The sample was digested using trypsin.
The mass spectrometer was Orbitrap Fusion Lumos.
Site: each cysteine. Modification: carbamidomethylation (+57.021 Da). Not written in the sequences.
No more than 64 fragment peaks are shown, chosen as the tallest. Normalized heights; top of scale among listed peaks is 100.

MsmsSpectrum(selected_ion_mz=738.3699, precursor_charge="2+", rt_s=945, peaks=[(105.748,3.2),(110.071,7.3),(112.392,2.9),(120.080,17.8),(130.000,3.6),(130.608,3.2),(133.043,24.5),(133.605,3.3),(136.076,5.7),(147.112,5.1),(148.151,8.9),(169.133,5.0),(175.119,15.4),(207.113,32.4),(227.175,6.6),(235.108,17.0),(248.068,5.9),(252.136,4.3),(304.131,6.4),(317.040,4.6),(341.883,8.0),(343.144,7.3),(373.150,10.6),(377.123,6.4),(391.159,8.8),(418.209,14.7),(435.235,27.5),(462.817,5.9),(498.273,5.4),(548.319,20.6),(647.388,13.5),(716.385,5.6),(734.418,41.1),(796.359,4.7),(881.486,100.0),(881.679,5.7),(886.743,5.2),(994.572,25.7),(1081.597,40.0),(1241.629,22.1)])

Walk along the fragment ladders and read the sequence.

Precursor (2+) at m/z 738.3699: neutral mass 1474.725 Da.

Take water plus a proton (19.018) as the start and read the y series from the C-terminus:
y1 175.119: +156.101 = R
y3 435.235: +260.116 = a gap that fits L/I + M(+15.99), or P + Y (order open)
y4 548.319: +113.084 = L/I
y5 647.388: +99.069 = V
y6 734.418: +87.030 = S
y7 881.486: +147.068 = F
y8 994.572: +113.086 = L/I
y9 1081.597: +87.025 = S
y10 1241.629: +160.032 = C(+57.02)
Gap between the last y ion and the whole peptide (MH+): 234.10 = a gap that fits A + Y, or F + S, or H + P (order open)

Sequence with mass gaps: [234.10]CSLFSVL[260.116]R. Read L as L or I.

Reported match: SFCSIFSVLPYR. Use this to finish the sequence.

- SF: calculated 234.100, observed 234.10
- PY: calculated 260.116, observed 260.116
Its calculated mass is 1474.728 Da, and the precursor gives 1474.725.

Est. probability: 99%
Ions assigned: immonium F = 120.080, immonium C(cam) = 133.043, immonium Y = 136.076, y1 = 175.119, a2 = 207.113, b2 = 235.108, internal-CS = 248.068, b3-H2O = 377.123, y3-NH3 = 418.209, y3 = 435.235, y4 = 548.319, y5 = 647.388, y6 = 734.418, y7 = 881.486, y8 = 994.572, y9 = 1081.597, y10 = 1241.629